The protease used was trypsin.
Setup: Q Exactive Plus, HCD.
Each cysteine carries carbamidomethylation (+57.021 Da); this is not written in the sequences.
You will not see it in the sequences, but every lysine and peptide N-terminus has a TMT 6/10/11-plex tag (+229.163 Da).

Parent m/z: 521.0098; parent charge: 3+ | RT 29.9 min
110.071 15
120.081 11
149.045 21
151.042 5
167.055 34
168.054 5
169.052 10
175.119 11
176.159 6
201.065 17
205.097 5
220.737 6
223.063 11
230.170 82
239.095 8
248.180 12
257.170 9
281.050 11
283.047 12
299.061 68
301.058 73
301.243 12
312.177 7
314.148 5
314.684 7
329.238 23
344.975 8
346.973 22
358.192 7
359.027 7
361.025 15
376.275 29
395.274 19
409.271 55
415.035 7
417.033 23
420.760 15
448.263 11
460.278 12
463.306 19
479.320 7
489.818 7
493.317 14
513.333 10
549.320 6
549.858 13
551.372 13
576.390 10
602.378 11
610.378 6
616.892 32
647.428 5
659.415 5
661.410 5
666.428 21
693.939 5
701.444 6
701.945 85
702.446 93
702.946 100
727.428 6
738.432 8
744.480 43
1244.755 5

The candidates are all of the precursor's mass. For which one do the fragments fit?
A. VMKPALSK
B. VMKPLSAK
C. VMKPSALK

A
The counts of b and y ions that match are 12 for A, 8 for B and 8 for C.

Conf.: 0.99
Interpreted peaks:
ion	m/z
whole tag	230.17
a1	301.24
b1	329.24
y1	376.28
b3^2	409.27
b2	460.28
y2	463.31
b5^2	493.32
b6^2	549.86
y6^2	551.37
y3	576.39
y7^2	616.89
y4	647.43
y5	744.48